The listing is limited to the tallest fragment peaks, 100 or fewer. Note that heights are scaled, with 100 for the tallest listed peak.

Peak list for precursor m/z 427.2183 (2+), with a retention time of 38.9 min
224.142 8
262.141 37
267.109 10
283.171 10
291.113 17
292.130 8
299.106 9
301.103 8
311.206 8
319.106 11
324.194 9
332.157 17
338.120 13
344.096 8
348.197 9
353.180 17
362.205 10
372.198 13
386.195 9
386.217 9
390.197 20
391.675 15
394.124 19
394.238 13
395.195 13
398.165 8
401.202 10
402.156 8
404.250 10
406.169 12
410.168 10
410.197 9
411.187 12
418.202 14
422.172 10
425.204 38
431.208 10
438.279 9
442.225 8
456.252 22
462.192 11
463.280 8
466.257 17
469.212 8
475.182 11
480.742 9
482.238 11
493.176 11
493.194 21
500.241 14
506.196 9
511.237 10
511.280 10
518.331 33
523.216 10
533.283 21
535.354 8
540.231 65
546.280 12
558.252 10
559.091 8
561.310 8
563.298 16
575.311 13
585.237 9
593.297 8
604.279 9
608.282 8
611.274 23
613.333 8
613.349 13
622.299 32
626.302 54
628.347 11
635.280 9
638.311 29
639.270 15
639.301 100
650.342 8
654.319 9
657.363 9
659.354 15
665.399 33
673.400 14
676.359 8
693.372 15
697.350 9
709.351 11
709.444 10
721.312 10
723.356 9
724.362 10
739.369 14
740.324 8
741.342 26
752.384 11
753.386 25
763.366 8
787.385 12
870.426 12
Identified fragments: 262.141 [y(2)]; 425.204 [y(3)]; 540.231 [y(4)]; 639.301 [y(5)]; 752.384 [y(6)]
Possible sequences:
  TIVDYDK	0.99
Molecular formula: C38H60N8O14; Calculated mass: 852.4229 Da; Explained intensity: 17%; Precursor neutral mass: 852.422 Da

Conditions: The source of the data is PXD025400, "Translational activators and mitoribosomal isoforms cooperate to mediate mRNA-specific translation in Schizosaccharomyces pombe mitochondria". Origin (species): Schizosaccharomyces pombe 927. Recorded for this sample: material: mitochondria; extract: anti-cMyc immunoprecipitate. The enzyme used for digestion was trypsin. Run on timsTOF Pro.